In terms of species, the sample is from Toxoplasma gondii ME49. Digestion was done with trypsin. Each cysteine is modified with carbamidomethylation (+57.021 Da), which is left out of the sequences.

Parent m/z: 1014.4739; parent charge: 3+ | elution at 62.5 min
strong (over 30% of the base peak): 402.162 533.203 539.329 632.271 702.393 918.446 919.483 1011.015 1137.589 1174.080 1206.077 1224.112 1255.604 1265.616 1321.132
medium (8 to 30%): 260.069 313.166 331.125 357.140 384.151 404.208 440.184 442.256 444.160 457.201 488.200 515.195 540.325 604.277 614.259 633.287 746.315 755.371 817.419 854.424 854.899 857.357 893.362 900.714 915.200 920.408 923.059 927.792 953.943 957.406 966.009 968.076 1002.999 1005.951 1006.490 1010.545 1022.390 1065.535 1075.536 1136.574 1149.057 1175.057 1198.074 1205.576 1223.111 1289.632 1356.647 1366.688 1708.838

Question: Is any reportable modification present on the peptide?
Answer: Yes, modified as follows: oxidation on M9 and oxidation on M15.

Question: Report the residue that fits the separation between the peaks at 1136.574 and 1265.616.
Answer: They sit 129.042 apart, and that matches glutamate (E) (residue mass 129.043).

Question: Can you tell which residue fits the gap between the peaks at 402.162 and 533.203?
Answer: Delta = 131.041; match: methionine (M) (residue mass 131.040).

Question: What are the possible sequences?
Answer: {"SGDAAMVNM[+15.9949]EPSKPM[+15.9949]VVEAFTDYPPLGR": 0.99}

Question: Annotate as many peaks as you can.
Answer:
mz,ion
331.125,b4
384.151,b5-H2O
402.162,b5
515.195,b6-H2O
533.203,b6
539.329,y5
604.277,a7
614.259,b7-H2O
632.271,b7
702.393,y6
746.315,b8
817.419,y7
854.424,y15^2
1022.390,b10
1065.535,y9
1136.574,y10
1205.576,y21^2
1265.616,y11

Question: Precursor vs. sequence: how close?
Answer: Theoretical m/z = 1014.4733, thus error = +0.6 ppm.

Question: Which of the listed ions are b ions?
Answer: b4, b5, b6, b7, b8 and b10.

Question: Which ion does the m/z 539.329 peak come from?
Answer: m/z 539.329 is due to y5, that is, the last 5 residues (PPLGR), charge 1+.